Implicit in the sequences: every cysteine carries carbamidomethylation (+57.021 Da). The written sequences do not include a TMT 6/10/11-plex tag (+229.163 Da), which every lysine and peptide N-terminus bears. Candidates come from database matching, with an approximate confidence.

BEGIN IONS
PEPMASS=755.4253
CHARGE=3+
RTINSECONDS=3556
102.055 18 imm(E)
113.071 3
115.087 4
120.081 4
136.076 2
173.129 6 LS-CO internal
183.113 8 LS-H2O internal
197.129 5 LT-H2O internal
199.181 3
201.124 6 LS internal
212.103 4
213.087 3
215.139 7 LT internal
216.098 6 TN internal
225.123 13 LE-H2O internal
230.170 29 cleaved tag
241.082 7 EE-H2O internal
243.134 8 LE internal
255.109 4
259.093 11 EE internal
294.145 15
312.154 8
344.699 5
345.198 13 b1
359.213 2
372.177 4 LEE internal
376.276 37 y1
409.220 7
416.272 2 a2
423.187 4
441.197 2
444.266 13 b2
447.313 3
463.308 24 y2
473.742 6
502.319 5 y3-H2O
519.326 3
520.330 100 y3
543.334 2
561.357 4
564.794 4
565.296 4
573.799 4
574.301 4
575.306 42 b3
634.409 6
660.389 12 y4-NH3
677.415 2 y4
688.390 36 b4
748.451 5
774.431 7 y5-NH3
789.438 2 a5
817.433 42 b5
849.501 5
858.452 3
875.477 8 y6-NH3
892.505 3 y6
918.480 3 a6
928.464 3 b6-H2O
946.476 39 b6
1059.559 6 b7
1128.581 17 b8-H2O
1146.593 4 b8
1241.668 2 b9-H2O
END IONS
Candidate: DVMLEELSLLTNR[+0.9840]GSK, good, 90%
Modified residues: citrullination on R13; Molecular formula: C92[13C]8H172N22[15N]2O32S; Precursor mass error: +1.8 ppm; Matched intensity: 82%; Neutral mass: 2263.254 Da; Order not shown by the fragments: T11-N12

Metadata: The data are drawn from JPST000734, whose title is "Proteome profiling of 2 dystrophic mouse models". Taxon: Mus musculus. The sample: strain: C57BL/6 background; material: tibialis anterior muscle; health: mixed: healthy and Duchenne muscular dystrophy models; time: 80 weeks of age; multiplexed genotypes: wild type, mdx, mdx52 (3 mice each); fraction: IEF fraction 23. The digesting enzyme was trypsin. Instrument = Q Exactive; fragmentation = HCD.